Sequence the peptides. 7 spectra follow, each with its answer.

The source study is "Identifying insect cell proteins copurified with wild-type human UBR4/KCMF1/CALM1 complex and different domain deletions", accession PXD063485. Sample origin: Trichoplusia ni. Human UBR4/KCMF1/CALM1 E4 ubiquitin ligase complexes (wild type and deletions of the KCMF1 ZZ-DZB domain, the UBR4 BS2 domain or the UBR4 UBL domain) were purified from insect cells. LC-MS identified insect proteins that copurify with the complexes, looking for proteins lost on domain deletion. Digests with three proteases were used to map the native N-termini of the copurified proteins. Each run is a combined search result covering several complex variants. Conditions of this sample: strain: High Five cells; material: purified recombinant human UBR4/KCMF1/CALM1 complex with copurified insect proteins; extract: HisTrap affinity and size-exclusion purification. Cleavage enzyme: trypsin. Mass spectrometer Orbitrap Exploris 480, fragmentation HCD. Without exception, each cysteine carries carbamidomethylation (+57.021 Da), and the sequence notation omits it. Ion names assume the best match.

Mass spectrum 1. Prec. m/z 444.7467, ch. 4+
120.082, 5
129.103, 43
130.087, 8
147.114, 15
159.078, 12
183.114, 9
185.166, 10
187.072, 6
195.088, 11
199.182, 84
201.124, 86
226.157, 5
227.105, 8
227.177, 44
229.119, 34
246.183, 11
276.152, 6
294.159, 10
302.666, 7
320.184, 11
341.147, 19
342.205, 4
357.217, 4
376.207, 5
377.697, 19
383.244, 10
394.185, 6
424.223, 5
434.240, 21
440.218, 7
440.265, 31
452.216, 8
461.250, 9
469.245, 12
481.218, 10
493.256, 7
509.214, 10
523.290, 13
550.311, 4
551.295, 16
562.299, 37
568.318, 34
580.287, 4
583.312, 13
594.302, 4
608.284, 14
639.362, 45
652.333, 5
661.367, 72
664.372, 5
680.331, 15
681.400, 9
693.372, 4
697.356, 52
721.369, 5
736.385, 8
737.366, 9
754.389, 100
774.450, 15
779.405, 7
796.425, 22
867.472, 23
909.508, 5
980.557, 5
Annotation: 129.103 -> y1-H2O; 130.087 -> y1-NH3; 147.114 -> y1; 159.078 -> int(DA-CO); 187.072 -> int(DA); 195.088 -> int(GH); 199.182 -> int(LL-CO); 201.124 -> a2; 226.157 -> int(KP); 227.105 -> int(PE); 227.177 -> int(LL); 229.119 -> b2; 246.183 -> y2; 276.152 -> y5-NH3++; 294.159 -> int(GHV); 320.184 -> y6++; 341.147 -> int(PEN); 342.205 -> int(LLD); 357.217 -> b3; 377.697 -> y7++; 383.244 -> y3; 394.185 -> int(AQGH); 434.240 -> y8++; 440.218 -> int(PENV); 440.265 -> y4; 469.245 -> int(KPEN); 551.295 -> y5-NH3; 568.318 -> y5; 583.312 -> b5; 639.362 -> y6; 680.331 -> b6-NH3; 697.356 -> b6; 736.385 -> y7-H2O; 737.366 -> y7-NH3; 754.389 -> y7; 779.405 -> b7-NH3; 796.425 -> b7; 867.472 -> y8; 909.508 -> b8; 980.557 -> y9
Candidates:
- DLKPENVLLDAQGHVK [confident, 99%]
Cleavages seen: 13 of 15
Observed mass: 1774.958 Da

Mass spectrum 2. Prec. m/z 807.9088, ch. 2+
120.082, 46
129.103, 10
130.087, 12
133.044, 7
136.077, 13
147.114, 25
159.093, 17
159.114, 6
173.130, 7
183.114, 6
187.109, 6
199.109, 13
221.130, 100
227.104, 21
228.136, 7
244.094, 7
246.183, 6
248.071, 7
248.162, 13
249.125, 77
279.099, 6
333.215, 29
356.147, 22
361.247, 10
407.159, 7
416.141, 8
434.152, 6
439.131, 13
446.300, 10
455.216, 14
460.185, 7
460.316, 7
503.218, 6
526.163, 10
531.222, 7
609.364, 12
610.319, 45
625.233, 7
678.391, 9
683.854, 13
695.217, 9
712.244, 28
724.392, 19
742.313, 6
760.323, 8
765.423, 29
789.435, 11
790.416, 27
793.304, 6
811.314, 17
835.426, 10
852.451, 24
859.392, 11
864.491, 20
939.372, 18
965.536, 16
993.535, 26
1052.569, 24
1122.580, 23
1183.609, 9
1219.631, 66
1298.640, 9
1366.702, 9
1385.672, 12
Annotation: 120.082 -> immonium F; 129.103 -> y1-H2O; 130.087 -> y1-NH3; 147.114 -> y1; 159.114 -> int(VS-CO); 187.109 -> int(VS); 199.109 -> int(PE-CO); 221.130 -> a2; 227.104 -> int(PE); 248.162 -> y2; 249.125 -> b2; 356.147 -> int(PEE); 361.247 -> y3; 455.216 -> int(PEEV); 460.316 -> y4; 503.218 -> int(FPEE); 610.319 -> y11++; 678.391 -> y6; 683.854 -> y12++; 765.423 -> y7; 864.491 -> y8; 993.535 -> y9; 1122.580 -> y10; 1219.631 -> y11; 1366.702 -> y12
Candidates:
- TFFPEEVSSMVLTK [confident, 99%]
Cleavages seen: 11 of 13
Observed mass: 1613.803 Da

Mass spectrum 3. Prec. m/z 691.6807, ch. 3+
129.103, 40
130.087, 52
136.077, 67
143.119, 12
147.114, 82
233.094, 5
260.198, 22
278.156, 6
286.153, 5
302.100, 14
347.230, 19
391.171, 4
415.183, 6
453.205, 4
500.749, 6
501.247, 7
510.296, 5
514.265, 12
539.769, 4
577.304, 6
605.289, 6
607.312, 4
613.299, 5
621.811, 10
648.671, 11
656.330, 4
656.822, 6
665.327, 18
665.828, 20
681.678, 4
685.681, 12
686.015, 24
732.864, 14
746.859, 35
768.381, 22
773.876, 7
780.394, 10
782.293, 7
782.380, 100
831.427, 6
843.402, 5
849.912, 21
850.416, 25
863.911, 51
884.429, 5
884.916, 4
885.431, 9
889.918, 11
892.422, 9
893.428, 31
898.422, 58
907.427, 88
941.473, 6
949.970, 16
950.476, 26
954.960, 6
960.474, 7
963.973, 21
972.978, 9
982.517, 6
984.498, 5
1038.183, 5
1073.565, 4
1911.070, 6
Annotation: 129.103 -> y1-H2O; 130.087 -> y1-NH3; 136.077 -> immonium Y; 147.114 -> y1; 260.198 -> y2; 286.153 -> b2; 347.230 -> y3; 500.749 -> b8++; 501.247 -> b8++ isotope; 510.296 -> y4; 514.265 -> b4; 613.299 -> b10-NH3++; 621.811 -> b10++; 648.671 -> y16+++; 665.327 -> b11++; 665.828 -> b11++ isotope; 685.681 -> precursor-H2O+++; 686.015 -> precursor-NH3+++; 746.859 -> b12++; 780.394 -> y13++; 782.380 -> b13++; 831.427 -> y7; 863.911 -> b14++; 898.422 -> b15-H2O++; 907.427 -> b15++; 954.960 -> b16-H2O++; 960.474 -> y8; 963.973 -> b16++; 1073.565 -> y9
Candidates:
- ERVESRNELESYAYSIK [confident, 99%]
Cleavages seen: 12 of 16
Observed mass: 2072.020 Da

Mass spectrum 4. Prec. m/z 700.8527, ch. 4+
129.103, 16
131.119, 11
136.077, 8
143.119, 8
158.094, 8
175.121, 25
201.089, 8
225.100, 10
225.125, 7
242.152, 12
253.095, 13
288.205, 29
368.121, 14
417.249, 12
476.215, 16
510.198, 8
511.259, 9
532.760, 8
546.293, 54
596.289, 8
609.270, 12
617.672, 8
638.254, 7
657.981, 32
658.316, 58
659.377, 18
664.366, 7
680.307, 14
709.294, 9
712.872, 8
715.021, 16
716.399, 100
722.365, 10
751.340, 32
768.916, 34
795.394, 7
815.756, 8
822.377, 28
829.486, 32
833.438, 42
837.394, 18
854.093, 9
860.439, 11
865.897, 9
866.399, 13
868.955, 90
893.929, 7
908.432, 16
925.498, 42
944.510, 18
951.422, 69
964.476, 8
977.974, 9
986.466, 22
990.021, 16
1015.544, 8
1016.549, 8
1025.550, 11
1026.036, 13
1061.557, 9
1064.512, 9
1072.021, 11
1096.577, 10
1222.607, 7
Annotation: 158.094 -> y1-NH3; 175.121 -> y1; 201.089 -> int(AE); 225.100 -> int(DH-CO); 225.125 -> b2-NH3; 242.152 -> b2; 253.095 -> int(DH); 288.205 -> y2; 368.121 -> int(DHD); 417.249 -> y3; 476.215 -> b9++; 532.760 -> b10++; 546.293 -> y4; 609.270 -> b5; 657.981 -> b18+++; 658.316 -> b18+++ isotope; 659.377 -> y5; 680.307 -> b6; 716.399 -> y6; 751.340 -> b7; 768.916 -> y13++; 795.394 -> b22+++; 822.377 -> b8; 829.486 -> y7; 833.438 -> y14++; 860.439 -> y15-NH3++; 868.955 -> y15++; 925.498 -> y16++; 944.510 -> y8; 951.422 -> b9; 986.466 -> b18++; 990.021 -> y17++; 1015.544 -> y9; 1016.549 -> y9 isotope; 1064.512 -> b10; 1096.577 -> y20++
Candidates:
- IQDHDAAAELAELRHDADLGLEELR [confident, 99%]
Cleavages seen: 18 of 24
Observed mass: 2799.382 Da

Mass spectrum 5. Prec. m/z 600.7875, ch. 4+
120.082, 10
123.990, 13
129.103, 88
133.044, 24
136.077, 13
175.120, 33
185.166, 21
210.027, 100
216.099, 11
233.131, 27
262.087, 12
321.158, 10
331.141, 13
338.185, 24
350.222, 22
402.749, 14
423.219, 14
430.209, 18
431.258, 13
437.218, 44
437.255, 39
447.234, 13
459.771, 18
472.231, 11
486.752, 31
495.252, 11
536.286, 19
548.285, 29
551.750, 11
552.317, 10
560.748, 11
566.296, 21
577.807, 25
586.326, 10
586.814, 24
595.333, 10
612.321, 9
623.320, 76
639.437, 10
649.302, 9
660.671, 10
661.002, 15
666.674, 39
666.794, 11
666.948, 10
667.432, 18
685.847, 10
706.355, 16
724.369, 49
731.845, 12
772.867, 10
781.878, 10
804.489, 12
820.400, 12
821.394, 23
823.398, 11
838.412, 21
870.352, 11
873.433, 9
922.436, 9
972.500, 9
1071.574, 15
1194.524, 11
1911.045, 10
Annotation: 133.044 -> immonium C(cam); 136.077 -> immonium Y; 175.120 -> y1; 185.166 -> a2; 216.099 -> int(TN); 262.087 -> int(TC); 321.158 -> y2-NH3; 338.185 -> y2; 350.222 -> b3; 437.218 -> b8++; 437.255 -> y3; 486.752 -> b9++; 536.286 -> b10++; 548.285 -> y4-H2O; 566.296 -> y4; 577.807 -> b11-H2O++; 586.814 -> b11++; 623.320 -> y5; 706.355 -> y6-H2O; 724.369 -> y6; 772.867 -> b14-H2O++; 781.878 -> b14++; 820.400 -> y7-H2O; 821.394 -> y7-NH3; 838.412 -> y7; 873.433 -> b8; 922.436 -> y8-NH3; 972.500 -> b9; 1071.574 -> b10
Candidates:
- VLHEAEGHVVTCETNTGEVYR [confident, 99%]
Cleavages seen: 12 of 20
Observed mass: 2399.121 Da

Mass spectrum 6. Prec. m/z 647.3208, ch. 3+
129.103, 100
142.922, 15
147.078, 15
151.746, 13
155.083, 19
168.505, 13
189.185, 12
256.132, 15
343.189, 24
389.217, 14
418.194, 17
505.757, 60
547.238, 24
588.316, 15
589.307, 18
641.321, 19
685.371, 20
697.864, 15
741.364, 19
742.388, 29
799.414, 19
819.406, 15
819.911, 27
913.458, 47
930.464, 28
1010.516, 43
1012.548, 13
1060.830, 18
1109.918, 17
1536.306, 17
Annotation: 129.103 -> y1-H2O; 147.078 -> a2; 155.083 -> int(PG); 256.132 -> int(PGT); 343.189 -> y9++; 389.217 -> y5; 418.194 -> b4; 505.757 -> y14++; 547.238 -> b5; 588.316 -> y8; 589.307 -> y21+++; 641.321 -> precursor-H2O+++; 685.371 -> y9; 742.388 -> y10; 799.414 -> y11; 819.406 -> y20++; 819.911 -> y20++ isotope; 913.458 -> y13; 930.464 -> b9; 1010.516 -> y14
Candidates:
- SSKDEKPGTPGGGGPAGAGGAGK [fairly confident, 90%]
Cleavages seen: 11 of 22
Observed mass: 1938.941 Da

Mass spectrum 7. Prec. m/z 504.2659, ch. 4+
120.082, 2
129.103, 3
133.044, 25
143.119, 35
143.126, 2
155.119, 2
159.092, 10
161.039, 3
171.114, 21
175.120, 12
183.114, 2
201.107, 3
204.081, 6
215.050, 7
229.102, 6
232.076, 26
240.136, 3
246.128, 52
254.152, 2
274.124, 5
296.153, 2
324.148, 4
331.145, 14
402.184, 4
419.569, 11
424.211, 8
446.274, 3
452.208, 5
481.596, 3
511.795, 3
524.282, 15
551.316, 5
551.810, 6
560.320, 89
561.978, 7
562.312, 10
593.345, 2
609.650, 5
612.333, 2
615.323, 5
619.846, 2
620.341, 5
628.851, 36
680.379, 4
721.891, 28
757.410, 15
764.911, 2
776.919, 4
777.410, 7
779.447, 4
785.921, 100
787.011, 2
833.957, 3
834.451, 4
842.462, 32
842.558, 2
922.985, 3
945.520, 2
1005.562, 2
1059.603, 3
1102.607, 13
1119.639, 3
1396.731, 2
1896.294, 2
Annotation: 120.082 -> immonium F; 133.044 -> immonium C(cam); 143.119 -> a2; 159.092 -> immonium W; 171.114 -> b2; 175.120 -> y1; 204.081 -> int(AC-CO); 232.076 -> int(AC); 246.128 -> int(CI-CO); 274.124 -> int(CI); 296.153 -> int(WH-CO); 324.148 -> int(WH); 331.145 -> b3; 402.184 -> int(ACIG); 419.569 -> y11+++; 446.274 -> y4; 452.208 -> int(GAWH); 481.596 -> y12+++; 511.795 -> y9++; 524.282 -> y14+++; 551.316 -> y10-H2O++; 551.810 -> y10-NH3++; 560.320 -> y10++; 561.978 -> y15+++; 562.312 -> y15+++ isotope; 593.345 -> y5; 615.323 -> y16+++; 619.846 -> y11-H2O++; 620.341 -> y11-NH3++; 628.851 -> y11++; 680.379 -> y6; 721.891 -> y12++; 757.410 -> y13++; 776.919 -> y14-H2O++; 777.410 -> y14-NH3++; 779.447 -> y7; 785.921 -> y14++; 833.957 -> y15-NH3++; 842.462 -> y15++; 1005.562 -> y9-NH3; 1102.607 -> y10-NH3; 1119.639 -> y10
Candidates:
- VACIGAWHPSRVSFTVAR [confident, 99%]
Cleavages seen: 13 of 17
Observed mass: 2013.034 Da